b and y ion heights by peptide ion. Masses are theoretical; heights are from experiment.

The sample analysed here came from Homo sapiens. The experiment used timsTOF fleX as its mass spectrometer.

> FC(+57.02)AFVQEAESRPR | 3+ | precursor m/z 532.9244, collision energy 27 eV
308.1064 17 b_2
358.1959 26 y_6++
379.1435 8 b_3
422.7172 11 y_7++
486.7465 13 y_8++
515.3049 7 y_4
526.2119 6 b_4
536.2807 33 y_9++
609.8149 100 y_10++
645.3335 74 y_11++
715.3846 5 y_6
725.3488 22 y_12++
844.4272 8 y_7
972.4857 9 y_8
1071.5542 6 y_9

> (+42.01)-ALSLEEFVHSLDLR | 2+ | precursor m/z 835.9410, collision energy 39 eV
288.2030 98 y_2
314.1711 64 b_3
403.2299 47 y_3
427.2551 56 b_4
516.3140 44 y_4
556.2977 57 b_5
603.3461 45 y_5
685.3403 100 b_6
740.4050 76 y_6
832.4087 15 b_7
839.4734 21 y_7
931.4771 35 b_8
986.5418 63 y_8
1068.5360 43 b_9
1115.5844 26 y_9
1155.5681 38 b_10
1244.6270 50 y_10
1383.6791 23 b_12

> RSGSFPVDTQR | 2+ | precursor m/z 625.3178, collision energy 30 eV
404.2252 75 y_3
535.2623 82 b_5
715.3734 63 y_6
846.4105 100 b_8
862.4418 57 y_7
947.4581 45 b_9
949.4738 22 y_8
1075.5167 82 b_10
1093.5272 37 y_10

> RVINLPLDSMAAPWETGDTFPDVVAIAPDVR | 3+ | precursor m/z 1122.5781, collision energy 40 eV
369.2609 29 b_3
483.3038 38 b_4
486.2671 100 y_4
504.7955 52 b_9++
557.3042 62 y_5
576.3246 75 y_11++
596.3879 28 b_5
641.3528 34 b_12++
670.3882 6 y_6
689.8792 40 b_13++
741.4254 79 y_7
782.9189 39 b_14++
786.4069 29 y_15++
806.5247 32 b_7
836.9307 60 y_16++
840.4938 33 y_8
847.4402 38 b_15++
897.9640 32 b_16++
1008.5837 12 b_9
1043.0181 49 y_19++
1078.5366 39 y_20++
1108.0463 25 b_20++
1139.6241 22 b_10
1151.6418 26 y_11
1210.6613 21 b_11
1214.0861 34 b_22++
1223.0914 30 y_23++
1263.6204 34 b_23++
1281.6984 23 b_12
1348.6731 29 b_25++
1405.2151 50 b_26++
1440.7336 26 b_27++
1442.2153 34 y_27++

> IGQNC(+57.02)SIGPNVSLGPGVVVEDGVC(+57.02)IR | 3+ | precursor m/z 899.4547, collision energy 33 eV
448.2337 55 y_3
650.3399 36 y_12++
678.8506 87 y_13++
719.3505 26 y_6
773.3610 29 b_7
778.9087 43 y_15++
848.3931 39 y_7
947.4615 32 y_8
962.5015 100 y_19++
1046.5299 7 y_9
1140.5466 51 b_11
1227.5786 52 b_12
1263.6256 45 y_24++
1397.6842 42 b_14